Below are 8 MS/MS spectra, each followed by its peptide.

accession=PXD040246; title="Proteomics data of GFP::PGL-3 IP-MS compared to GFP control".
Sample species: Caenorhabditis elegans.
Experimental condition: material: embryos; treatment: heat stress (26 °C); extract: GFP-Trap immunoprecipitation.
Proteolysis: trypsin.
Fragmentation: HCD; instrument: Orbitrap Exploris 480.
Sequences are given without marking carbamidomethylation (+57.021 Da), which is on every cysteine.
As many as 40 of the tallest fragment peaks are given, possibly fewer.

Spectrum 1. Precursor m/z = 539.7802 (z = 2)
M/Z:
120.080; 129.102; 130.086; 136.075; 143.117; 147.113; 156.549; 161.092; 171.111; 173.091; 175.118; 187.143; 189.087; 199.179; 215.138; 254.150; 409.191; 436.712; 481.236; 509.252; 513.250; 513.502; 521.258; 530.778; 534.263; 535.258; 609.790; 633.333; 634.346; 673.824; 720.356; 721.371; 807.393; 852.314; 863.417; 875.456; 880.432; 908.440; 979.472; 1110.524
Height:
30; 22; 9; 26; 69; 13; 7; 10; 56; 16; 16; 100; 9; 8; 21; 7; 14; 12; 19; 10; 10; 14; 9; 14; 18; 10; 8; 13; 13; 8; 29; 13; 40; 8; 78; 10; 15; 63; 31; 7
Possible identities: {"VATSSVNWSK": "99%"}
Mods: none
Chemical formula: C47H75N13O16
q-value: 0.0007
Marked peaks: a2 143.117; y8 908.440; b2 171.111; y7 807.393; y9 979.472; y6 720.356; y1-18 129.102; y9-18^2 481.236; y4 534.263; internal AT 173.091; precursor-18^2 530.778; y5 633.333; y1 147.113; internal TS-28 161.092; internal TS 189.087; y1-17 130.086; b3-18 254.150

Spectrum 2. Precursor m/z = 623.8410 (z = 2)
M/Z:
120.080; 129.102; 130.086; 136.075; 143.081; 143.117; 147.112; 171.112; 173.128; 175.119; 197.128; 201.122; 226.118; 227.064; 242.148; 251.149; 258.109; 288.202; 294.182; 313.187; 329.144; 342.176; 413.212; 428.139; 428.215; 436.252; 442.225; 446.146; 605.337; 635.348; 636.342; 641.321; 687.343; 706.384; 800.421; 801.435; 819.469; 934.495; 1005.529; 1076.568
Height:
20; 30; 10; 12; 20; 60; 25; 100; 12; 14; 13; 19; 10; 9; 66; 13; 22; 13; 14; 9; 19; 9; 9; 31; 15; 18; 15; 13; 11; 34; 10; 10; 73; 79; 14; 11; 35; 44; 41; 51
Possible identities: {"VAAADIAAQAAFK": "99%"}
Mods: none
Chemical formula: C56H91N15O17
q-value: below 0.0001
Marked peaks: b2 171.112; y7 706.384; b3 242.148; a2 143.117; y11 1076.568; y9 934.495; y10 1005.529; y8 819.469; y6 635.348; y1-18 129.102; y1 147.112; internal AAD 258.109; Imm-F 120.080; internal AA 143.081; internal AAAD 329.144; y4 436.252; b5 428.215; y2 294.182; y1-17 130.086; b4 313.187; internal AAQA 342.176

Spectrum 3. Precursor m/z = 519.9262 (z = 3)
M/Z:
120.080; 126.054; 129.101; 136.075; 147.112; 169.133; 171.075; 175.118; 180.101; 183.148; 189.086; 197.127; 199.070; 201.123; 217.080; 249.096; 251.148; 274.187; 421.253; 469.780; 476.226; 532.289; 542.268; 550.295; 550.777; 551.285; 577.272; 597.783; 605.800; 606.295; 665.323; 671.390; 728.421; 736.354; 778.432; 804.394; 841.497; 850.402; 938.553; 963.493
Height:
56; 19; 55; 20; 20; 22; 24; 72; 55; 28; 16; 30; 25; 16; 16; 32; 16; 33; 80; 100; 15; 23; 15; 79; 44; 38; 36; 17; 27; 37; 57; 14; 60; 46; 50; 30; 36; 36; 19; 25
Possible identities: {"ESIQHLNADEFVR": "99%"}
Mods: none
Chemical formula: C67H104N20O23
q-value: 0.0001
Marked peaks: y3 421.253; y4 550.295; y1 175.118; y5 665.323; Imm-F 120.080; y6 736.354; y9^2 550.777; y10-17^2 606.295; y7 850.402; b5-18 577.272; y2 274.187; b7-18 804.394; y10-18^2 605.800; y8 963.493; b2-18 199.070; y4-18 532.289; internal SI 201.123; internal HL 251.148; a2 189.086; b2 217.080; y9-17^2 542.268

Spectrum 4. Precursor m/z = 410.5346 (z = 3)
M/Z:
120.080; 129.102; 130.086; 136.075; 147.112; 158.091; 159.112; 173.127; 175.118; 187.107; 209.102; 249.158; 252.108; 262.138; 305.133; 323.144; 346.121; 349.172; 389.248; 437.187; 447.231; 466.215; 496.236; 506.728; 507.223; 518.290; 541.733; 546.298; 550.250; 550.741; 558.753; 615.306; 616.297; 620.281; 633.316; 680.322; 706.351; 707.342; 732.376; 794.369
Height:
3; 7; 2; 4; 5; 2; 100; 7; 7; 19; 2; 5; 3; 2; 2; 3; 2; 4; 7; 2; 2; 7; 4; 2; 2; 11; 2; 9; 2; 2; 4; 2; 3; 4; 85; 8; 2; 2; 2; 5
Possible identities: {"INAHNPSFSDK": "90%"}
Mods: none
Chemical formula: C53H80N16O18
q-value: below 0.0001
Marked peaks: y6 680.322; y8^2 466.215; y1-18 129.102; y1 147.112; y7 794.369; y3 349.172; y4 496.236; y10^2 558.753; Imm-F 120.080; y10-17^2 550.250; y1-17 130.086; y2 262.138

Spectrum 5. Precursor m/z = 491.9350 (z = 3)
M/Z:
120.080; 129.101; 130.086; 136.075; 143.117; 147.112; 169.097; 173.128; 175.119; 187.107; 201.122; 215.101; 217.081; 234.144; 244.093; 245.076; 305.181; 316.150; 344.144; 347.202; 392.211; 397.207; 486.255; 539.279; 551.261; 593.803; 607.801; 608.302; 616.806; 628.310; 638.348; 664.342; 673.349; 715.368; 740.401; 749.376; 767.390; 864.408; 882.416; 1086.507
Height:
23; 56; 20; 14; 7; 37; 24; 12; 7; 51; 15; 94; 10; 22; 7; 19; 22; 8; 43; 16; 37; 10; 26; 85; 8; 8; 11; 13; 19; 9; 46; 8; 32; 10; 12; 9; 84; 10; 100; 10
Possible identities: {"KLNDDETRELLK": "90%"}
Mods: none
Chemical formula: C62H108N18O23
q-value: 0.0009
Marked peaks: y1-18 129.101; y1 147.112; y11^2 673.349; precursor-17^3 486.255; y1-17 130.086; y10^2 616.806; b10^2 iso1 608.302; b10^2 607.801; b11^2 664.342; b9^2 551.261

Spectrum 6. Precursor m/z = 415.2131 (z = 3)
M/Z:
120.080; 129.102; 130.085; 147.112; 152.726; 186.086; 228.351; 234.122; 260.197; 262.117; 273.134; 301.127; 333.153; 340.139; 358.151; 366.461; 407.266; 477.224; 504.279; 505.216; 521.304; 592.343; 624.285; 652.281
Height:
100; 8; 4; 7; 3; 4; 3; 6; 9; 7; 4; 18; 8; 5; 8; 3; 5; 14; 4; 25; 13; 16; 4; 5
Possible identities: {"HYGFFANFLK": "99%"}
Mods: none
Chemical formula: C63H82N14O13
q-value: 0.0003
Marked peaks: Imm-F 120.080; b4 505.216; b2 301.127; y5 592.343; a4 477.224; y4 521.304; y2 260.197; b3 358.151; y1-18 129.102; internal FAN 333.153; y1 147.112; internal NF 262.117; internal NF-28 234.122; b5 652.281; b3-18 340.139; y3 407.266; a2 273.134; y1-17 130.085; internal AN 186.086; y4-17 504.279

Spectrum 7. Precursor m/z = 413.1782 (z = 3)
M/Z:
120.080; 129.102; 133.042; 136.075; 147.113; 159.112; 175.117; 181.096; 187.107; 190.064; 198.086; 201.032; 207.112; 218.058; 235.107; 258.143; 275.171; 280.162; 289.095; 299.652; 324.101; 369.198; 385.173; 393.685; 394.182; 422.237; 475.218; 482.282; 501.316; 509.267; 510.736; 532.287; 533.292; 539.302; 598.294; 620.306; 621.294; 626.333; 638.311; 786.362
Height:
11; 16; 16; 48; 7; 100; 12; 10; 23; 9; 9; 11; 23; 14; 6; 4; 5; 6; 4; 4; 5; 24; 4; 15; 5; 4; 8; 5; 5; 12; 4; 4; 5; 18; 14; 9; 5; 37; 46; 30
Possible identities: {"GCAYCSGLGHR": "99%"}
Mods: only the fixed ones
Chemical formula: C49H76N18O16S2
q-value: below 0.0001
Marked peaks: Imm-Y 136.075; y6 626.333; y7 786.362; y3 369.198; y5 539.302; Imm-C(cam) 133.042; y7^2 393.685; b2 218.058; y1 175.117; a2 190.064; y8^2 475.218; y4 482.282; y9^2 510.736; internal SGL 258.143; b3 289.095; y7-17^2 385.173

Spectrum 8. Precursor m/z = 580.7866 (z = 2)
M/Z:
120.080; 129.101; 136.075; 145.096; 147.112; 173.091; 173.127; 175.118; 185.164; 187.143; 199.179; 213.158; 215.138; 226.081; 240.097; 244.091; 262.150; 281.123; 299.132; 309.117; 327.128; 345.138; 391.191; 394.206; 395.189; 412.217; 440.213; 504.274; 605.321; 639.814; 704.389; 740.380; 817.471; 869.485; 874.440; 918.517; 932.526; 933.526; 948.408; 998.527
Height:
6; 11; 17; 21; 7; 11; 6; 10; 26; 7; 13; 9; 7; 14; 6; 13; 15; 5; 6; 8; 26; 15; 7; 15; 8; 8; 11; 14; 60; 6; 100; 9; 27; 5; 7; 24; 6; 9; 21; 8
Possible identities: {"LVSVCYYEK": "90%"}
Mods: only the fixed ones
Chemical formula: C53H81N11O16S
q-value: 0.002
Marked peaks: a2 185.164; y7 948.408; Imm-Y 136.075; y1-18 129.101; b2 213.158; y1 147.112